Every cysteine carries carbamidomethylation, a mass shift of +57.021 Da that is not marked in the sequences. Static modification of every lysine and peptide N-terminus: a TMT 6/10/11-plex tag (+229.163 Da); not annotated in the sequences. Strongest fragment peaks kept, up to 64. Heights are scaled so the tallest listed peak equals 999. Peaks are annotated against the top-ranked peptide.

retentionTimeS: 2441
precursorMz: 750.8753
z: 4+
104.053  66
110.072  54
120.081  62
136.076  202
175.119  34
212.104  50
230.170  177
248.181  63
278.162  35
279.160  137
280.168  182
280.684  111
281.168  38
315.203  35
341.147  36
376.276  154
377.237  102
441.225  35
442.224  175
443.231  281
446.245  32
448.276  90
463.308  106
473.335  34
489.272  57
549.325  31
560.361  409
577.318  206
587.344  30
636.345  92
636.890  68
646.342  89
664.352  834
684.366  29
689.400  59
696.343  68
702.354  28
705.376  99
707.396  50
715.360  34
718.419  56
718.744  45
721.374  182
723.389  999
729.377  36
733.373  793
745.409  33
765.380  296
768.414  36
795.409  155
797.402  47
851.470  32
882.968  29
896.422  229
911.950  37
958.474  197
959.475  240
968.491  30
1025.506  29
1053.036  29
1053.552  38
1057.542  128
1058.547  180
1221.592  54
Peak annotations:
560.361 y3
765.380 b4
959.475 b12-H2O(2+)
896.422 b5
230.170 whole tag
376.276 y1
280.684 y3(2+)
463.308 y2
636.345 b3
104.053 imm M
120.081 imm F
689.400 y4
489.272 b2
911.950 b11(2+)
341.147 internal-PNE
968.491 b12(2+)
882.968 y11(2+)
1025.506 b13(2+)
1053.036 y14(2+)
702.354 y14(3+)
Best hit: CVFEMPNENDKLNDM[+15.9949]EPSK
Reliability: secure
Modified residues: oxidation on M15
Precursor error: +2.5 ppm
Matched intensity: 27%
Bonds covered: 12 of 18
Measured neutral mass: 2999.472 Da

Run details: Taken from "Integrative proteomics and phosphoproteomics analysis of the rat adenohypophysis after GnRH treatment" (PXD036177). The specimen is from Rattus norvegicus. Sample details: material: adenohypophysis; multiplexed conditions: negative control and GnRH (gonadorelin) treated. The peptides come from proteins digested with trypsin. Instrument: Q Exactive HF; fragmentation: HCD.